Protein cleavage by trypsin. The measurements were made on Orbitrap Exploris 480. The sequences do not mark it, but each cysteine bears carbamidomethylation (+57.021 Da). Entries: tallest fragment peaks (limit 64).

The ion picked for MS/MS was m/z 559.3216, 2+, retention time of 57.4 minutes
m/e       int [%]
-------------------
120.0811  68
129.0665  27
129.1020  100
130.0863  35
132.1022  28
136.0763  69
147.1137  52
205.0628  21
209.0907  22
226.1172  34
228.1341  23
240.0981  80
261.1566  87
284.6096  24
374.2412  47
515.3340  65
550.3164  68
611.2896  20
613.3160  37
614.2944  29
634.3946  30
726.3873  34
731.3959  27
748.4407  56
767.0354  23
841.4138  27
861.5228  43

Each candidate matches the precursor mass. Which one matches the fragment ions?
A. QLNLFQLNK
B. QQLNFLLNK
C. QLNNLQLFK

Candidate B, QQLNFLLNK. The b and y ions that match come to 3 for A, 6 for B and 1 for C.

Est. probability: 0.99
Matched peaks: 120.0811 = imm. F, 129.1020 = y1-H2O, 130.0863 = y1-NH3, 147.1137 = y1, 228.1341 = internal-LN, 240.0981 = b2-NH3, 261.1566 = y2, 374.2412 = y3, 550.3164 = parent-H2O(2+), 613.3160 = b5-H2O, 614.2944 = b5-NH3, 634.3946 = y5, 748.4407 = y6, 861.5228 = y7